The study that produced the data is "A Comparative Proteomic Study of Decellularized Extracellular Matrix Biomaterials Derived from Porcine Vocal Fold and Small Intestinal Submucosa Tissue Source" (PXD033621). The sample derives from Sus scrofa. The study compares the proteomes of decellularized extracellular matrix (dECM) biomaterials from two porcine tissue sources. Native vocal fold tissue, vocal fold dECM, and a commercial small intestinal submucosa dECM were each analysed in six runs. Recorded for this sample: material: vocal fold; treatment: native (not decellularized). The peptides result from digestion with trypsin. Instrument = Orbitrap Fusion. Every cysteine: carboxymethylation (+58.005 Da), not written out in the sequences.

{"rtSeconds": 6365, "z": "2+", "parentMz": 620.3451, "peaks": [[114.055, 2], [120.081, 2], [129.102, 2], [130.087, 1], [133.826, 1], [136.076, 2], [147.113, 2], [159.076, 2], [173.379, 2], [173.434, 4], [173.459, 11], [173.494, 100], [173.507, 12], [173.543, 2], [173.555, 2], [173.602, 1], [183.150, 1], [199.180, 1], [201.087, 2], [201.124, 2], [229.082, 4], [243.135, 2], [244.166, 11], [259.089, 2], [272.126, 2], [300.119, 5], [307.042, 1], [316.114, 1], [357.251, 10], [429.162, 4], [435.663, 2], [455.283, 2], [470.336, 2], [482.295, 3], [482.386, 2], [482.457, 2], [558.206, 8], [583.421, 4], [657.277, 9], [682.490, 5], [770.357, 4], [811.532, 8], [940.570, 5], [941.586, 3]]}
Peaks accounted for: y1 +K (147.113); y2 +P (244.166); y3 +L (357.251); y4 +I (470.336); y5 +L (583.421); y6 +V (682.490); y7 +E (811.532); y8 +E (940.570); b1 +(+42.01)-A (114.055); b2 +D (229.082); b3 +A (300.119); b4 +E (429.162); b5 +E (558.206); b6 +V (657.277); b7 +L (770.357); y1-H2O (129.102); y1-NH3 (130.087); a2 (201.087); a3 (272.126); int. DAE (316.114)
Best candidate: (+42.01)-ADAEEVLILPK, near certain, 99%
Mods: acetylation on the N-terminus
Share of listed intensity explained: 36%
Bonds covered: 10 of 10
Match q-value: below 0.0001
Neutral mass: 1238.676 Da
Order not shown by the fragments: none